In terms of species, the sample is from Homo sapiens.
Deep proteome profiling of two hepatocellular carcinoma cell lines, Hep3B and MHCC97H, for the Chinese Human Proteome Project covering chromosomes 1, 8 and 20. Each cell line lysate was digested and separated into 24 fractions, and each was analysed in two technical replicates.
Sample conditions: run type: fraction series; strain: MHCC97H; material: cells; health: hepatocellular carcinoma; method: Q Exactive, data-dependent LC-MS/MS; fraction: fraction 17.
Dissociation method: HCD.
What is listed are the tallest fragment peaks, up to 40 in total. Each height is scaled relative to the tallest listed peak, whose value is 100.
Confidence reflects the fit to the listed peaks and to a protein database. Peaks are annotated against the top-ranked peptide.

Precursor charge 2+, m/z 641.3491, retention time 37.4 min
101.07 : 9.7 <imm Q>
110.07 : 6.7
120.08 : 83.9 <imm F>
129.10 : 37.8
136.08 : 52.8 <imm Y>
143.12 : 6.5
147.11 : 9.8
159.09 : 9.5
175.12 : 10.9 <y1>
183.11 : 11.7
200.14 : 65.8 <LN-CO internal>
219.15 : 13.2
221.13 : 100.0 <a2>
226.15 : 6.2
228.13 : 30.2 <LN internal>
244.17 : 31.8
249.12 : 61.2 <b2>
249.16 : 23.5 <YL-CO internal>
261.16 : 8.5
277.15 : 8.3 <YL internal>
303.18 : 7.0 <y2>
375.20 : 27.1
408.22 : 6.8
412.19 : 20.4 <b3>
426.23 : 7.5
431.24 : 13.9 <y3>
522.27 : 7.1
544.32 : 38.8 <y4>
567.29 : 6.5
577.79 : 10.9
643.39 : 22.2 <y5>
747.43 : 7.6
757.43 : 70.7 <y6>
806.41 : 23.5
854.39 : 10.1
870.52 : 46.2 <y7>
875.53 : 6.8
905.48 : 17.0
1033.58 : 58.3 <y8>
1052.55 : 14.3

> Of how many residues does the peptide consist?
It contains 10 residues.

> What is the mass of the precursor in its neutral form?
Using (m/z − 1.00728) × 2, the mass is 1280.684 Da.

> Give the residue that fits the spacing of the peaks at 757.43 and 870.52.
Subtraction gives 113.09, which matches the residue mass of leucine or isoleucine (L/I) (113.08).

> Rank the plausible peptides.
TFYLNVLQQR - 0.99